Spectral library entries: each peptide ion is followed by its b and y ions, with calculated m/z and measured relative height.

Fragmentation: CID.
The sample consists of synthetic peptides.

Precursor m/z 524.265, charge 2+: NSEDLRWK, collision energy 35
147.113	1	y1
202.082	205	b2
301.692	55	y4++
331.125	136	b3
333.192	163	y2
358.172	7	b6++
359.206	66	y5++
423.727	254	y6++
446.152	207	b4
451.212	27	b7++
467.243	999	y7++
489.293	374	y3
559.236	14	b5
602.377	728	y4
715.337	266	b6
717.404	718	y5
846.447	546	y6
901.416	223	b7
933.479	73	y7

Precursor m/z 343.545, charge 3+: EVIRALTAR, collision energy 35
174.106	180	y3++
175.119	666	y1
229.118	63	b2
230.648	42	y4++
246.156	303	y2
266.166	21	y5++
285.174	22	b5++
344.217	33	y6++
347.204	999	y3
392.240	3	b7++
400.759	234	y7++
427.758	9	b8++
450.293	1	y8++
460.288	130	y4
498.303	1	b4
531.325	65	y5

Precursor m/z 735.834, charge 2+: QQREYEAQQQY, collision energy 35
257.124	81	b2
310.140	115	y2
353.169	1	b5++
413.226	38	b3
438.198	179	y3
453.209	11	b7++
517.239	46	b8++
542.268	62	b4
566.257	131	y4
581.268	165	b9++
607.775	9	y9++
637.294	307	y5
645.297	999	b10++
671.805	17	y10++
705.331	198	b5
766.337	81	y6
834.374	289	b6
905.411	293	b7
929.400	55	y7
1033.470	462	b8
1058.443	28	y8
1161.528	266	b9
1214.544	44	y9
1289.587	2	b10

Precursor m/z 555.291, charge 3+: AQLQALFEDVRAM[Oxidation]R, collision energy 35
175.119	1	y1
197.099	1	y3++
200.103	101	b2
275.150	1	y4++
313.187	42	b3
322.154	2	y2
324.684	47	y5++
382.198	9	y6++
393.191	1	y3
441.246	14	b4
446.719	16	y7++
512.283	18	b5
549.293	1	y4
576.795	48	y9++
612.314	99	y10++
625.367	13	b6
636.341	2	b11++
648.361	6	y5
671.859	1	b12++
676.343	316	y11++
732.885	999	y12++
745.377	1	b13++
763.388	1	y6
772.435	4	b7
796.914	3	y13++
892.431	1	y7
901.478	2	b8
1016.505	6	b9
1115.573	1	b10